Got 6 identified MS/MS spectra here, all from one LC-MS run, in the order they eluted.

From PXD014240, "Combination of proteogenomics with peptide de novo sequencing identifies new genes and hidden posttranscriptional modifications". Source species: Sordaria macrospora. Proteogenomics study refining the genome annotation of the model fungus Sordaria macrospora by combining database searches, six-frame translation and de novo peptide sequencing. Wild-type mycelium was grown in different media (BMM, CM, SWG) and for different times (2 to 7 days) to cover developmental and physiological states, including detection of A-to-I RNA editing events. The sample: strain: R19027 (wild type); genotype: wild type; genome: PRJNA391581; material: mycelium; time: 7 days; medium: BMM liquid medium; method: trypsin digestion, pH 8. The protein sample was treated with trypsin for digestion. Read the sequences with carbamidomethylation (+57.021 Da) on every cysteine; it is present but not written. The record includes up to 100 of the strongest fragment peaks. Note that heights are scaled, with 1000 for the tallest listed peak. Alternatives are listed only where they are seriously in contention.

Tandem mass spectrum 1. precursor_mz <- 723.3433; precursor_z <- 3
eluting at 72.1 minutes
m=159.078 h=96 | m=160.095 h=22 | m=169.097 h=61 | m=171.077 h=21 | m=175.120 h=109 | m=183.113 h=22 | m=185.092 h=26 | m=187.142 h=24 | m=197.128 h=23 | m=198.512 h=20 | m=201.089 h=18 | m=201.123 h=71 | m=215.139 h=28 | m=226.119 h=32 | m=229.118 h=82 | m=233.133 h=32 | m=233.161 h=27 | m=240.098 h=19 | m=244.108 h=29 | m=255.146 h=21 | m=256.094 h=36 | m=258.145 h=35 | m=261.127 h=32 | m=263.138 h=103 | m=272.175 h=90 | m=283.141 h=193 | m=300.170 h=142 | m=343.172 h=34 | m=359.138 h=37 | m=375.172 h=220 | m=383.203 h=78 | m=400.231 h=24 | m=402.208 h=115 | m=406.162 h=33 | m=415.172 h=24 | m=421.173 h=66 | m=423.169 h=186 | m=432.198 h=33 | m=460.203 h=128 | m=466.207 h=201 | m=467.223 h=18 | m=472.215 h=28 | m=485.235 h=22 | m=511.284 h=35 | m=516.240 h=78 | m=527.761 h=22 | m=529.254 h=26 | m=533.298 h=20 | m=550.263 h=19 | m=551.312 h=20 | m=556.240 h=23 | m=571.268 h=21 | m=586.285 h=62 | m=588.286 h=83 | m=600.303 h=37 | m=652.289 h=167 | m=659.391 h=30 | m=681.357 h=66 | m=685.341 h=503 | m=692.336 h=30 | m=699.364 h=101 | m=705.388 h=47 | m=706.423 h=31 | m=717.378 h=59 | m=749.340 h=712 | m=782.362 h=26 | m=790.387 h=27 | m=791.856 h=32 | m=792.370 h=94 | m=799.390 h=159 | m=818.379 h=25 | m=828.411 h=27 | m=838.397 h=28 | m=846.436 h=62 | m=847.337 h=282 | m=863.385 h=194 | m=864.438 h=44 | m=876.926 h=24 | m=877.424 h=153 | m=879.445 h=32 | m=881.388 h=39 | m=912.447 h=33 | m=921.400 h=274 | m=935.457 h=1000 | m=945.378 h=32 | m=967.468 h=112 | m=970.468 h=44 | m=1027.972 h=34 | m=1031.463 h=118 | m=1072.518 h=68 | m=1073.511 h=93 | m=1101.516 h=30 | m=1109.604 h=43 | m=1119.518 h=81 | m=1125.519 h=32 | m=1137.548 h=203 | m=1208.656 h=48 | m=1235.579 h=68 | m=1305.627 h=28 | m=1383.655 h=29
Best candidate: VGTSGTTLFGTDPANPWGSM[Oxidation]R
Confidence: strong, 90%
Could also be: -
Fragment annotation:
175.120: y1
466.207: y4
652.289: y5
749.340: y6
375.172: y6(2+)
863.385: y7
432.198: y7(2+)
1031.463: y9
516.240: y9(2+)
258.145: b3
717.378: b8
864.438: b9
1137.548: b12
1305.627: b14
402.208: y4-64
588.286: y5-64
685.341: y6-64
343.172: y6-64(2+)
799.390: y7-64
967.468: y9-64
485.235: b6-18
586.285: b7-18
699.364: b8-18
846.436: b9-18
1119.518: b12-18
283.141: int PAN
421.173: int FGTD

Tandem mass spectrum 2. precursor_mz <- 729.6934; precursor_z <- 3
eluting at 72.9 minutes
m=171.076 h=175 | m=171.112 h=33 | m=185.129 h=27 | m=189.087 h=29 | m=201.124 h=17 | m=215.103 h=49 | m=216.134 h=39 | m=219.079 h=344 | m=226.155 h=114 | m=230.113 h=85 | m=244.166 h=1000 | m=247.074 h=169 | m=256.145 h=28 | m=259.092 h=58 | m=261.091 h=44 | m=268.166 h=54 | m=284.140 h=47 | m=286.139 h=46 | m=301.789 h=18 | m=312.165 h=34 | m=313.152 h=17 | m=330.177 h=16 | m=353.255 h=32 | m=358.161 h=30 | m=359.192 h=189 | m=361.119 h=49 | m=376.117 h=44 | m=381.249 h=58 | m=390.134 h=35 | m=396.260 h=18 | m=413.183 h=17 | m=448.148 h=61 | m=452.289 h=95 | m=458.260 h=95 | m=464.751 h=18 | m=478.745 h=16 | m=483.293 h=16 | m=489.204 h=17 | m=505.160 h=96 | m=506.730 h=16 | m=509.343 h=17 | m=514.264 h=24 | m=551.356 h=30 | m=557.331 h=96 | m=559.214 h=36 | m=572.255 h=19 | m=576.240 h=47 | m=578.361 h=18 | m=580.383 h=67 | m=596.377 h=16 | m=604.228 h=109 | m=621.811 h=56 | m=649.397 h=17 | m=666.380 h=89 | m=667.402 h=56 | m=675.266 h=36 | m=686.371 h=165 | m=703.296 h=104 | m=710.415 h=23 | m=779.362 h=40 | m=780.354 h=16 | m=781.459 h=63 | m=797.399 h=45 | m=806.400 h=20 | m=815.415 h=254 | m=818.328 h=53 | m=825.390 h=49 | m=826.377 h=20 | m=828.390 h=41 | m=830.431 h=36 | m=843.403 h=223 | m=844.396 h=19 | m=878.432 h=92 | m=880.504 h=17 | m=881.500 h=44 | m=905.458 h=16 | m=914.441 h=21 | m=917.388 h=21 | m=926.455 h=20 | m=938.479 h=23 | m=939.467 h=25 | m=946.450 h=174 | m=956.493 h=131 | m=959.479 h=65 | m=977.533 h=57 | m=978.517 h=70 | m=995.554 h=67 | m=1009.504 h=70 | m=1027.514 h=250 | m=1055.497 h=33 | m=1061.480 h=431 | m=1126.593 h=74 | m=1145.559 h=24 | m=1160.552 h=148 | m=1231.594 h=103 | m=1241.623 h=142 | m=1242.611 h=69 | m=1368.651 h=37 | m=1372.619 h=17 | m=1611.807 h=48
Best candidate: DMNSKPGLLAVDMEEVVDPK
Confidence: very strong, 99%
Could also be: -
Fragment annotation:
244.166: y2
359.192: y3
458.260: y4
557.331: y5
686.371: y6
815.415: y7
946.450: y8
1061.480: y9
1160.552: y10
1231.594: y11
1611.807: y15
247.074: b2
361.119: b3
448.148: b4
576.240: b5
843.403: b8
956.493: b9
478.745: b9(2+)
1027.514: b10
514.264: b10(2+)
1126.593: b11
1241.623: b12
226.155: y2-18
797.399: y7-18
572.255: y10-17(2+)
905.458: y17-17(2+)
559.214: b5-17
825.390: b8-18
826.377: b8-17
938.479: b9-18
939.467: b9-17
1009.504: b10-18
219.079: a2
171.112: int GL
185.129: int LA
215.103: int VD
216.134: int SK
259.092: int EE
261.091: int ME
268.166: int PGL
286.139: int AVD
312.165: int NSK-18
330.177: int NSK
358.161: int EEV
376.117: int DME
381.249: int PGLL
390.134: int MEE
396.260: int KPGL
452.289: int PGLLA
489.204: int MEEV
505.160: int DMEE
551.356: int PGLLAV

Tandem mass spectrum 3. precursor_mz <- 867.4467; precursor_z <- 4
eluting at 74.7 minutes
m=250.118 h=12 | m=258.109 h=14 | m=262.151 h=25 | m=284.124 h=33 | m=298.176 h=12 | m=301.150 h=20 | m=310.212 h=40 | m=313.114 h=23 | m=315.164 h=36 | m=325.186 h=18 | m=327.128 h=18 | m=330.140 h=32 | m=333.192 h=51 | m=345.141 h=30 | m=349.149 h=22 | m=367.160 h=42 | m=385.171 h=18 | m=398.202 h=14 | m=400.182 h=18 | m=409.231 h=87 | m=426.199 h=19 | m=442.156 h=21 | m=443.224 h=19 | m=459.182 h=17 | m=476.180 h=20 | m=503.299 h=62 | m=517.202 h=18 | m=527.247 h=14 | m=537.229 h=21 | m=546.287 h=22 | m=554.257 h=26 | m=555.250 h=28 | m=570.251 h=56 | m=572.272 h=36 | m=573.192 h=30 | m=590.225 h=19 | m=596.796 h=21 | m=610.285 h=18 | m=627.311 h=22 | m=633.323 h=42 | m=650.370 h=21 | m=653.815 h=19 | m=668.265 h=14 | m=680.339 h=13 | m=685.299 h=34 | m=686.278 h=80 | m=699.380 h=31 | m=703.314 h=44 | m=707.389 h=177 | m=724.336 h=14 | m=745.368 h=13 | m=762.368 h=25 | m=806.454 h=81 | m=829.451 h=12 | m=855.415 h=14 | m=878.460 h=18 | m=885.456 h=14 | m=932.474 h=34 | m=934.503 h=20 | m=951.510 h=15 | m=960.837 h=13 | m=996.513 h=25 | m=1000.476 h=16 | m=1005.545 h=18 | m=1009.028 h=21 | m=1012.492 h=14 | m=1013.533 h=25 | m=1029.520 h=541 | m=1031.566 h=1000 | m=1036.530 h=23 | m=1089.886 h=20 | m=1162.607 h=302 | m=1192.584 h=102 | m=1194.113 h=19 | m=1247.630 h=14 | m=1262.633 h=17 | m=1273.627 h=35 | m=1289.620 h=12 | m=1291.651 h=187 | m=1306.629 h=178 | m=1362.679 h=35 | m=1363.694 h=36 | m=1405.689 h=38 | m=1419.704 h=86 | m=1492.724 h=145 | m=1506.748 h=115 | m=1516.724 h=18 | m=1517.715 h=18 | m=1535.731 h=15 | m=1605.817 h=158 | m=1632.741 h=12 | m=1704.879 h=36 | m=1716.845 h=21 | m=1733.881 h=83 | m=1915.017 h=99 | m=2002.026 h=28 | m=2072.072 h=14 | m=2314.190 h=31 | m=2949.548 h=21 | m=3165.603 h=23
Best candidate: EATTNATAIAHALEASPLVISVNYPGLESHPHR
Confidence: strong, 90%
Could also be: -
Fragment annotation:
409.231: y3
546.287: y4
633.323: y5
762.368: y6
932.474: y8
1029.520: y9
1192.584: y10
596.796: y10(2+)
398.202: y10(3+)
1306.629: y11
653.815: y11(2+)
1405.689: y12
1492.724: y13
1605.817: y14
1704.879: y15
1915.017: y17
2002.026: y18
3165.603: y30
1012.492: y9-17
1289.620: y11-17
284.124: b3-18
385.171: b4-18
570.251: b6-18
855.415: b9-18
1247.630: b13-18
1535.731: b16-17
1733.881: parent(2+)
298.176: int SPL
301.150: int SVN
310.212: int PLV
Probably mixed in: LNSGAEMPQVGFGLWK, charge 2, m/z 867.44; its peaks: b3 315.164, y2 333.192, b5 443.224, y4 503.299, y5 650.370, y6 707.389, y7 806.454, y9 1031.566, y10 1162.607, y11 1291.651, y12 1362.679, y13 1419.704, y14 1506.748

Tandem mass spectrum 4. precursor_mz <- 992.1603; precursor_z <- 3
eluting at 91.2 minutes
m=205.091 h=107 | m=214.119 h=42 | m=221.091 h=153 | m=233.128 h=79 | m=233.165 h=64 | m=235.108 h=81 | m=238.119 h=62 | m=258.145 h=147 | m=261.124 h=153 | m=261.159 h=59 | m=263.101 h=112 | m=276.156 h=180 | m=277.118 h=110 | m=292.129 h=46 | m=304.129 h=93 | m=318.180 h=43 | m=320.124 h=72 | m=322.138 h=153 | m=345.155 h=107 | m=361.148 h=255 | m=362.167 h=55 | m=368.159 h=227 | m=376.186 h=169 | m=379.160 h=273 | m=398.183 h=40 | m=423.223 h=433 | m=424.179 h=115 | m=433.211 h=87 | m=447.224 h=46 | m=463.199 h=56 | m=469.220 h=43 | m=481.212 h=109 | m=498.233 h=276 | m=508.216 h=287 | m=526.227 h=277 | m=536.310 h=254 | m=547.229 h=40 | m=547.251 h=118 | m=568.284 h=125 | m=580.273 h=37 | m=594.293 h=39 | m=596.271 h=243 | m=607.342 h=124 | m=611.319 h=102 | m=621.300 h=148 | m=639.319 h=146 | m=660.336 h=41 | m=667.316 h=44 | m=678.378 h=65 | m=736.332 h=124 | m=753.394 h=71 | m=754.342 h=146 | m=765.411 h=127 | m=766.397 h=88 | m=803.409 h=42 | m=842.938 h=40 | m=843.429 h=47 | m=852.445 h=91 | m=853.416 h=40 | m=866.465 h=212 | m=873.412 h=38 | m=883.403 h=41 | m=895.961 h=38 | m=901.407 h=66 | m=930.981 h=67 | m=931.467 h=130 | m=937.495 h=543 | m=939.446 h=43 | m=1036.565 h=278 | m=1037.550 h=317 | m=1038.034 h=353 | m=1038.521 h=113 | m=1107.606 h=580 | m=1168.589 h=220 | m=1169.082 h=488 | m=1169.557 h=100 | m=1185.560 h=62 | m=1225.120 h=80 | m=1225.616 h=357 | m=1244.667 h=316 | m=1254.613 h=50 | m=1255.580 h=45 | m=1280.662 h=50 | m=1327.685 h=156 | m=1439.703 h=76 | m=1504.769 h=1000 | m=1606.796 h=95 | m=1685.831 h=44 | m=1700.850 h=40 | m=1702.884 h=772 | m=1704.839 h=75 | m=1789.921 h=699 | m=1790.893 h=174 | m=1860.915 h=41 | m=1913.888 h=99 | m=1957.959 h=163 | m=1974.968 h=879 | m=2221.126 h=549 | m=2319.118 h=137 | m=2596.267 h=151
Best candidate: SAYGFLDFVNASPTPYHAVATSAALFEK
Confidence: very strong, 99%
Could also be: -
Fragment annotation:
276.156: y2
423.223: y3
536.310: y4
607.342: y5
678.378: y6
765.411: y7
866.465: y8
937.495: y9
1036.565: y10
1107.606: y11
1244.667: y12
1504.769: y14
803.409: y15(2+)
1702.884: y16
1789.921: y17
1860.915: y18
930.981: y18(2+)
1974.968: y19
1037.550: y20(2+)
2221.126: y21
1168.589: y22(2+)
1225.120: y23(2+)
2596.267: y24
322.138: b3
379.160: b4
526.227: b5
639.319: b6
754.342: b7
901.407: b8
1185.560: b11
258.145: y2-18
1685.831: y16-17
842.938: y16-18(2+)
843.429: y16-17(2+)
1957.959: y19-17
2319.118: y22-17
304.129: b3-18
361.148: b4-18
508.216: b5-18
621.300: b6-18
736.332: b7-18
883.403: b8-18
1255.580: b12-17
498.233: a5
611.319: a6
873.412: a8
214.119: int VN
221.091: int YG
233.128: int PY-28
233.165: int FL-28
235.108: int AY
261.124: int PY
261.159: int FL
263.101: int DF
277.118: int FE
292.129: int AYG
318.180: int GFL
368.159: int YGF
376.186: int FLD
398.183: int PYH
433.211: int GFLD
469.220: int PYHA
568.284: int PYHAV
667.316: int PTPYHA
1169.082: y22(2+) iso1

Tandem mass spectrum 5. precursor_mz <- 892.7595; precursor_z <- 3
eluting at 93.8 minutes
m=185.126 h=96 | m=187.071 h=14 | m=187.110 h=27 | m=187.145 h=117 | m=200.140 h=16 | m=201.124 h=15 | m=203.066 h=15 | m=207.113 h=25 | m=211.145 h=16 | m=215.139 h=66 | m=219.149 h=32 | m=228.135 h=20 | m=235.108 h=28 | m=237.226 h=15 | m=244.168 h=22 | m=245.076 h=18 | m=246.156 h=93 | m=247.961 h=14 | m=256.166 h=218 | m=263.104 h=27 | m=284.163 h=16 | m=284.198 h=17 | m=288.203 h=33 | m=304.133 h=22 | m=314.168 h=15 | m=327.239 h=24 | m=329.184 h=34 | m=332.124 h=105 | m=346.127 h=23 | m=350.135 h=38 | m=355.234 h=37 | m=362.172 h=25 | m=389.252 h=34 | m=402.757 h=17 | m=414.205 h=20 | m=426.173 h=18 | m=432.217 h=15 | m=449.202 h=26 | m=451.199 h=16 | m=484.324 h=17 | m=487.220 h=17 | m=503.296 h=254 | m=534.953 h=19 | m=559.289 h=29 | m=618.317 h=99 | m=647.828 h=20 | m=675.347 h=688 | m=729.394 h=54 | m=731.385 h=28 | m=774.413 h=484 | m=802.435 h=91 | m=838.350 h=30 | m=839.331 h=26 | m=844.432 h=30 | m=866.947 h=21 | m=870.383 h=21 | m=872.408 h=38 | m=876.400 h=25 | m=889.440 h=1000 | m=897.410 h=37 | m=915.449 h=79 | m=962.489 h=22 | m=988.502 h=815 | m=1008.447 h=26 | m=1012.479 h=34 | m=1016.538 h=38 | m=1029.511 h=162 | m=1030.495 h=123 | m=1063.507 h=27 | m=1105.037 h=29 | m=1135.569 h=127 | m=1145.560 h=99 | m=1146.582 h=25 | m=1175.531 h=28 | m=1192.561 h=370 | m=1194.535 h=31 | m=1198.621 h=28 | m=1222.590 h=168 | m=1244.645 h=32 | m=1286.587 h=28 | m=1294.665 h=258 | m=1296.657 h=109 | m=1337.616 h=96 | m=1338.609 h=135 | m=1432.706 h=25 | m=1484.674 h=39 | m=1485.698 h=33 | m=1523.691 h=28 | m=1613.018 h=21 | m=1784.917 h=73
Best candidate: AIAVGM[Oxidation]GIDANYFDSFVDVGDNTLR
Confidence: very strong, 99%
Could also be: -
Fragment annotation:
288.203: y2
389.252: y3
503.296: y4
618.317: y5
675.347: y6
774.413: y7
889.440: y8
988.502: y9
1135.569: y10
1222.590: y11
1337.616: y12
1484.674: y13
185.126: b2
256.166: b3
355.234: b4
559.289: b6
729.394: b8
844.432: b9
915.449: b10
1029.511: b11
1192.561: b12
872.408: y8-17
1012.479: b11-17
1175.531: b12-17
1523.691: b15-18
327.239: a4
187.071: int DA
187.145: int TL-28
203.066: int DS
207.113: int SF-28
215.139: int TL
228.135: int AVG
235.108: int SF
263.104: int FD
284.198: int IAV
304.133: int VGM[Oxidation]
314.168: int VDV
329.184: int NTL
332.124: int FDS-18
350.135: int FDS
362.172: int FVD
449.202: int DSFV
1338.609: y12 iso1

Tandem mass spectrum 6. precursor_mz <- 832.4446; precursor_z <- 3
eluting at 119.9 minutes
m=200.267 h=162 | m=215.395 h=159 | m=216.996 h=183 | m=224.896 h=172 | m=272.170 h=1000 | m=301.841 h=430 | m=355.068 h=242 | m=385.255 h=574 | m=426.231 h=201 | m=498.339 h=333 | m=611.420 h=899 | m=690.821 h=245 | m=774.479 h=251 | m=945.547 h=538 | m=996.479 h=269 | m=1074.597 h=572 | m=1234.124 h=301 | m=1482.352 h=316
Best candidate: TDGLTPSQLTFFLENGYLIIPR
Confidence: strong, 90%
Could also be: -
Fragment annotation:
272.170: y2
385.255: y3
498.339: y4
611.420: y5
774.479: y6
945.547: y8
1074.597: y9
996.479: b10-18
426.231: int PSQL